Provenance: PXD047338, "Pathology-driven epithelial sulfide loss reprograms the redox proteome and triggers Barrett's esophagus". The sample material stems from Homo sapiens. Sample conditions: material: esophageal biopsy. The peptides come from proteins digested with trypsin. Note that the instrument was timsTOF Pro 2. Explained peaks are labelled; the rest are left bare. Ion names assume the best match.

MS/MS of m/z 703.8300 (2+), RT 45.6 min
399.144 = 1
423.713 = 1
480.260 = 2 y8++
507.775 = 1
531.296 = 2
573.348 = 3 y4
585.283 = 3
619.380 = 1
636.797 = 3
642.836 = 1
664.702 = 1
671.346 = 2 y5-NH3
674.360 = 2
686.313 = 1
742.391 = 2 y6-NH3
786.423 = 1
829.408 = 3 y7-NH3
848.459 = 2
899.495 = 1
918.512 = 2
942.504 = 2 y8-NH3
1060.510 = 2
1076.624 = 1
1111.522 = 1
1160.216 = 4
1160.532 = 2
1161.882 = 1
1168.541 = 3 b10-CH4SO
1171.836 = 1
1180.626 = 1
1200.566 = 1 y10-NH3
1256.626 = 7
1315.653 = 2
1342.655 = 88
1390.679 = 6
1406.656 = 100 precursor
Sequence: [+42.0106]-M[+15.9949]EELSADEIRR 0.60; other 0.40
Neutral mass: 1405.645 Da